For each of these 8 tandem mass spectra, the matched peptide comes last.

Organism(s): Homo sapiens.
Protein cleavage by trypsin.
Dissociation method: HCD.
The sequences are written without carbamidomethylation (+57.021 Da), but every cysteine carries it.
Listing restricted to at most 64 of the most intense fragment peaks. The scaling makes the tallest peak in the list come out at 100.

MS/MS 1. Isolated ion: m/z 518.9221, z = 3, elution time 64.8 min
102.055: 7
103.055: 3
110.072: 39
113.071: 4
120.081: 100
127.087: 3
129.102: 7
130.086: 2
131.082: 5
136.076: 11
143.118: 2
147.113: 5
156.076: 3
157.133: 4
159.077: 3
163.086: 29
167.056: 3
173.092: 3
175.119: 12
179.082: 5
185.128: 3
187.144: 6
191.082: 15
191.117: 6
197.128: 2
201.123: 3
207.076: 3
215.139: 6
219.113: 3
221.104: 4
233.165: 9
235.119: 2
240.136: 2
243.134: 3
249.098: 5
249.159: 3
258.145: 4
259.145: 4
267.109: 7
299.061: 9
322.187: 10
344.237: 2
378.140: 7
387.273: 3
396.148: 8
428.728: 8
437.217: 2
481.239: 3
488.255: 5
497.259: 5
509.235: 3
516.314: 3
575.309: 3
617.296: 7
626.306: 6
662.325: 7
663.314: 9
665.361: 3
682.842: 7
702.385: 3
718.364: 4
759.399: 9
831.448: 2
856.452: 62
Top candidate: (+43.01)-FLEEHPGGEEVLR (confidence 0.99)
Calculated monoisotopic mass: 1553.7474 Da
What each peak is:
  102.055 Imm-E
  110.072 Imm-H
  120.081 Imm-F
  163.086 a1
  175.119 y1
  191.082 b1
  215.139 internal-LE-CO
  235.119 internal-HP
  243.134 internal-LE
  249.098 internal-EH-H2O
  267.109 internal-EH
  378.140 internal-EEH-H2O
  387.273 y3
  396.148 internal-EEH
  428.728 y8++
  488.255 y9-H2O++
  497.259 y9++
  509.235 internal-LEEH
  516.314 y4
  617.296 y11-H2O++
  626.306 y11++
  682.842 y12++
  702.385 y6
  759.399 y7
  856.452 y8

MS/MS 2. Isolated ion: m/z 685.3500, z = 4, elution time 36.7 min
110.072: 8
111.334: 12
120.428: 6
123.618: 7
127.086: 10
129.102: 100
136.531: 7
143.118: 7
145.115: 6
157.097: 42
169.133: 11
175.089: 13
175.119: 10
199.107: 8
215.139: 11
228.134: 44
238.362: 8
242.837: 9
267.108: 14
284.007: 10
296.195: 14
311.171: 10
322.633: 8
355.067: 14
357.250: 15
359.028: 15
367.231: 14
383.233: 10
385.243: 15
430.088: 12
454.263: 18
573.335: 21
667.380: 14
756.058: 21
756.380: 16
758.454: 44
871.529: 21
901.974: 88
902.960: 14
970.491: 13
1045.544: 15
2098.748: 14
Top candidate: GVAMNPVEHPFGGGNHQHIGKPSTIR at M+1 (confidence 0.90)
Calculated monoisotopic mass: 2736.3667 Da
What each peak is:
  110.072 Imm-H
  129.102 a2
  157.097 b2
  175.119 y1
  215.139 internal-TI
  228.134 b3
  267.108 internal-EH
  311.171 internal-NPV
  573.335 y5
  758.454 y7
  871.529 y8
  901.974 y17++
  970.491 y18++

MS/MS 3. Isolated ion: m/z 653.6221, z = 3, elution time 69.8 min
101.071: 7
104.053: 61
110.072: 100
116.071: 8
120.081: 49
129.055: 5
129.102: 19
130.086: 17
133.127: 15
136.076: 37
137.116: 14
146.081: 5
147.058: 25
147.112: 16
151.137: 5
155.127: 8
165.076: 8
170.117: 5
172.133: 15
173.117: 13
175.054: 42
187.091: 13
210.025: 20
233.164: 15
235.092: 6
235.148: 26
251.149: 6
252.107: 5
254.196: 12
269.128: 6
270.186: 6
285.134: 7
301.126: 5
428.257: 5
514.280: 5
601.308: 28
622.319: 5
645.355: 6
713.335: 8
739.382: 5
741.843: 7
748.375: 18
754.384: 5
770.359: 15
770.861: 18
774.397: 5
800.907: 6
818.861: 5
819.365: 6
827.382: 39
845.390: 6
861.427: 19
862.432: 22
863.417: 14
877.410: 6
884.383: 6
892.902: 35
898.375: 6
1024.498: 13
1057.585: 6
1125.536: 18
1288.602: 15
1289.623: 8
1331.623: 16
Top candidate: (+43.01)-MMNGGHYTYSENRVEK (confidence 0.99)
Calculated monoisotopic mass: 1957.8411 Da
What each peak is:
  104.053 Imm-M
  110.072 Imm-H
  129.102 y1-H2O
  130.086 y1-NH3
  136.076 Imm-Y
  147.058 a1
  147.112 y1
  175.054 b1
  252.107 internal-GGH
  301.126 internal-HY
  645.355 y5
  713.335 y11++
  741.843 y12++
  770.359 y13++
  770.861 y13++ iso1
  774.397 y6
  818.861 y14-NH3++
  819.365 y14-NH3++ iso1
  827.382 y14++
  861.427 y7
  884.383 y15-NH3++
  892.902 y15++
  898.375 b15-NH3++
  1024.498 y8
  1125.536 y9
  1288.602 y10

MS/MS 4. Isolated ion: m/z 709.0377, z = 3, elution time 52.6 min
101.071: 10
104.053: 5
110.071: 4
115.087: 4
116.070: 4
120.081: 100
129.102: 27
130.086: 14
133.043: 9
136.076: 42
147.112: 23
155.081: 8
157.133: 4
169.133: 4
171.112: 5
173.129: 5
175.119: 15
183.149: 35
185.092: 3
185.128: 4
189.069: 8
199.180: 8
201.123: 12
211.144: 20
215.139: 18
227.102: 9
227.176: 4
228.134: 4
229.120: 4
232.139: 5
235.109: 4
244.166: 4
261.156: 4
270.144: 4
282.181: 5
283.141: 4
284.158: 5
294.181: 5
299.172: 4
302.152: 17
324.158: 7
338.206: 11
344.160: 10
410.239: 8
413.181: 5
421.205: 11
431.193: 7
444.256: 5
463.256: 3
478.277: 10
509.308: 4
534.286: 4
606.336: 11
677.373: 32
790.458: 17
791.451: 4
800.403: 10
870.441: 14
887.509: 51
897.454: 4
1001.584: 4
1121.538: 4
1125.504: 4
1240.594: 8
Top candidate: MGLVSCGPPPELPLAQVFGR (confidence 0.99)
Calculated monoisotopic mass: 2124.0860 Da
What each peak is:
  101.071 Imm-Q
  104.053 Imm-M
  120.081 Imm-F
  133.043 Imm-C(cam)
  175.119 y1
  189.069 b2
  232.139 y2
  282.181 internal-PLA
  299.172 internal-AQV
  302.152 b3
  324.158 internal-PPE
  410.239 internal-PLAQ
  421.205 internal-PPPE
  444.256 y8++
  478.277 y4
  509.308 internal-PLAQV
  606.336 y5
  677.373 y6
  790.458 y7
  887.509 y8
  1125.504 b11

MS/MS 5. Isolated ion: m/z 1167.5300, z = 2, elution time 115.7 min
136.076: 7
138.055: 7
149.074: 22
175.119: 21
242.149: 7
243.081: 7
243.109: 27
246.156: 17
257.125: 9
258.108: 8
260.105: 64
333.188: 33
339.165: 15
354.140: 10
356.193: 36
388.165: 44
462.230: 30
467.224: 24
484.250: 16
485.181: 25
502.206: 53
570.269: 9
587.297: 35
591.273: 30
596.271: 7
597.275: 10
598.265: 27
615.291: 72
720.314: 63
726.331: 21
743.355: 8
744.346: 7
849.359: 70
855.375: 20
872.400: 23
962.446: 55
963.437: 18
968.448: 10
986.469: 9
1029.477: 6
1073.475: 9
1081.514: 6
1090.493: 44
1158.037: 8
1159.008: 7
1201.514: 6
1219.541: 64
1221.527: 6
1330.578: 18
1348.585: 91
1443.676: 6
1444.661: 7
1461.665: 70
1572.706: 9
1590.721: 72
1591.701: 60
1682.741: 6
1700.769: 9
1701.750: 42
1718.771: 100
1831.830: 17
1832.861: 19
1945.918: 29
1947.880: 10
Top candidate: MQQNIQELEEQLEEEESAR at M+1 (confidence 0.90)
Calculated monoisotopic mass: 2332.0489 Da
What each peak is:
  175.119 y1
  242.149 internal-IQ
  243.081 b2-NH3
  243.109 internal-QN
  246.156 y2
  257.125 internal-QQ
  258.108 internal-QE
  260.105 b2
  333.188 y3
  356.193 internal-QNI
  388.165 b3
  462.230 y4
  484.250 internal-QQNI
  485.181 b4-NH3
  502.206 b4
  587.297 a5
  591.273 y5
  597.275 b5-H2O
  598.265 b5-NH3
  615.291 b5
  720.314 y6
  726.331 b6-NH3
  743.355 b6
  849.359 y7
  855.375 b7-NH3
  872.400 b7
  962.446 y8
  968.448 b8-NH3
  1073.475 y9-NH3
  1090.493 y9
  1158.037 precursor-H2O++
  1219.541 y10
  1330.578 y11-H2O
  1348.585 y11
  1461.665 y12
  1572.706 y13-H2O
  1590.721 y13
  1700.769 y14-H2O
  1701.750 y14-NH3
  1718.771 y14

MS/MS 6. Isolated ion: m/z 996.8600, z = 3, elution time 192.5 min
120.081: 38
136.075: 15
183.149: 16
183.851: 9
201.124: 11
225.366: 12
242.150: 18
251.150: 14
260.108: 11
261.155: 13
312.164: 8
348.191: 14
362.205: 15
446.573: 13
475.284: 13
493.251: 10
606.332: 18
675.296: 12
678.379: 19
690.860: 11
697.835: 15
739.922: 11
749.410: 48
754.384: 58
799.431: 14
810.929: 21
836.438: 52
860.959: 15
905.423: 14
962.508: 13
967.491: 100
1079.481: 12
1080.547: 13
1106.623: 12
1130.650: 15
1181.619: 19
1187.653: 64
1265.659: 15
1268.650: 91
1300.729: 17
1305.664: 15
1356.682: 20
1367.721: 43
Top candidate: LHIQNPSFSQINQLVSTIMSASTTTLR at M+1 (confidence 0.90)
Calculated monoisotopic mass: 2986.5546 Da
What each peak is:
  120.081 Imm-F
  242.150 internal-IQ
  251.150 b2
  493.251 internal-HIQN
  606.332 b5
  678.379 y6
  749.410 y7
  754.384 b13++
  810.929 b14++
  836.438 y8
  967.491 y9
  1181.619 y11
  1265.659 b11
  1268.650 y12
  1367.721 y13

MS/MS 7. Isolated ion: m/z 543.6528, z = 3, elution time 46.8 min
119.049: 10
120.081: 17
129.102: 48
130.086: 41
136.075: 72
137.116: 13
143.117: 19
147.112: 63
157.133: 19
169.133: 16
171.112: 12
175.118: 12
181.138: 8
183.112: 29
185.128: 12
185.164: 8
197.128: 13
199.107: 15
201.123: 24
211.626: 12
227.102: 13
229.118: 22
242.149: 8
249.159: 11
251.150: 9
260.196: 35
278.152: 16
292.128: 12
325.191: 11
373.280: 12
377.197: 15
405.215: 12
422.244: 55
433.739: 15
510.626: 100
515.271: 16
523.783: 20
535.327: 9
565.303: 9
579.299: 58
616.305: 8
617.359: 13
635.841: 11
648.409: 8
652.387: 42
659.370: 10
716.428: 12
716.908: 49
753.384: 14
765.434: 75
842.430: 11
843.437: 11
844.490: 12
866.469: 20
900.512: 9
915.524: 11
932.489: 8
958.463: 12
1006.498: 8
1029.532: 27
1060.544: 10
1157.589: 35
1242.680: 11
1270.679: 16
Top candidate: VPEQRIELYQILK (confidence 0.98)
Calculated monoisotopic mass: 1627.9297 Da
What each peak is:
  129.102 y1-H2O
  130.086 y1-NH3
  136.075 Imm-Y
  147.112 y1
  169.133 a2
  197.128 b2
  260.196 y2
  373.280 y3
  405.215 internal-LYQ
  510.626 y12+++
  652.387 y10++
  716.908 y11++
  753.384 internal-PEQRIE
  765.434 y12++

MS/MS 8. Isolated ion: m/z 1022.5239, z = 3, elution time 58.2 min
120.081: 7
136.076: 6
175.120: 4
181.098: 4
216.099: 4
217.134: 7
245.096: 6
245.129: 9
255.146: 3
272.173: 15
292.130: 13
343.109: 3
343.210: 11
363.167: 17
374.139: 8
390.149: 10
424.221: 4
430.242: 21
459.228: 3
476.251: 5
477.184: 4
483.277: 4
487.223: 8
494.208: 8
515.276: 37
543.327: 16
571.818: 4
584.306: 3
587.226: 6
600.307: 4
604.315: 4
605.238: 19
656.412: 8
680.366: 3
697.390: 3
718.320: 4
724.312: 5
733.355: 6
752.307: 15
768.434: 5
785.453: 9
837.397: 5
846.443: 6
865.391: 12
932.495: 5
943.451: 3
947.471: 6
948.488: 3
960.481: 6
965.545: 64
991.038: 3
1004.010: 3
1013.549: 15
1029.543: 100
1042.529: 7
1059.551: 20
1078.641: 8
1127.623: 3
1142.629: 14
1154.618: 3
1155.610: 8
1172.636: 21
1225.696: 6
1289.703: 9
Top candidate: YQALGAELNVLPFCSQ(+0.98)FIPMEIISAPR (confidence 0.99)
Calculated monoisotopic mass: 3064.5402 Da
What each peak is:
  120.081 Imm-F
  136.076 Imm-Y
  175.120 y1
  255.146 y2-NH3
  272.173 y2
  292.130 b2
  343.210 y3
  363.167 b3
  430.242 y4
  459.228 b4-NH3
  476.251 b4
  543.327 y5
  604.315 b6
  656.412 y6
  733.355 b7
  768.434 y7-NH3
  785.453 y7
  846.443 b8
  943.451 b9-NH3
  947.471 y16++
  960.481 b9
  1004.010 y17++
  1013.549 y9
  1042.529 b10-NH3
  1059.551 b10
  1154.618 b11-H2O
  1155.610 b11-NH3
  1172.636 b11